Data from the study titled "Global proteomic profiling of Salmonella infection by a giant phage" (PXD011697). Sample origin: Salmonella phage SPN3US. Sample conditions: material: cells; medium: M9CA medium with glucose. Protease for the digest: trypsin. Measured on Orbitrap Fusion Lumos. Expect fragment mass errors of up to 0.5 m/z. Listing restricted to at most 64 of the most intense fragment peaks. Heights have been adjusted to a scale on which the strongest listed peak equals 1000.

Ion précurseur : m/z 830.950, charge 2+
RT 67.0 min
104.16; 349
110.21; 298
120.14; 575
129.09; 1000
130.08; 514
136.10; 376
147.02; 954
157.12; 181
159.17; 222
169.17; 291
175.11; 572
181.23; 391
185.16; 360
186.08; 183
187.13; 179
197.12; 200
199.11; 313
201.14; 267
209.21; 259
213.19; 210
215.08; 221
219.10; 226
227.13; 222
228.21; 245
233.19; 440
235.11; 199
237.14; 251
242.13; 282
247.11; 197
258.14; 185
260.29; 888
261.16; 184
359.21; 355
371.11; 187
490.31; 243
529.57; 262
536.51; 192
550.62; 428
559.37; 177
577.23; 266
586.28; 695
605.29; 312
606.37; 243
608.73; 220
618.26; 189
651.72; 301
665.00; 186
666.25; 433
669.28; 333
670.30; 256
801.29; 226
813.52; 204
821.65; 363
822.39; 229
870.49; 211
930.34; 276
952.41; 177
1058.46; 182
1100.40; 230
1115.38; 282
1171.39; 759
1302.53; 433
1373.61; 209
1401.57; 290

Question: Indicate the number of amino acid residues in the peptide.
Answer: Residues: 15.

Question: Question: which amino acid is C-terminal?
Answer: Lysine [K].

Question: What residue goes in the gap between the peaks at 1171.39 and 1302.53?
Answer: Observed difference: 131.14. Matching residue: methionine (M). Residue mass: 131.04.

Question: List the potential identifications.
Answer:
1. ITDDRVTELGAMVIK (very high, 99%)

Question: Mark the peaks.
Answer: immonium M at 104.16 | y1-H2O at 129.09 | y1 at 147.02 | b2-H2O at 197.12 | b2 at 215.08 | y2-H2O at 242.13 | y2 at 260.29 | y3 at 359.21 | y4 at 490.31 | b10(2+) at 550.62 | b11(2+) at 586.28 | y11(2+) at 608.73 | y6 at 618.26 | b12(2+) at 651.72 | y12(2+) at 666.25 | b7 at 801.29 | parent-H2O(2+) at 821.65 | b8 at 930.34 | b10 at 1100.40 | b11 at 1171.39 | b12 at 1302.53 | a13 at 1373.61 | b13 at 1401.57

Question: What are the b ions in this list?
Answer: b2, b7, b8, b10, b11, b12 and b13.

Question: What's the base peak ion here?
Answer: The m/z 129.09 peak is y1-H2O, meaning the last residue (K), charge 1+ after loss of water.

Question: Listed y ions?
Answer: y1, y2, y3, y4, y6, y11 and y12.

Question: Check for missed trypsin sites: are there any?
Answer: 1: after R5.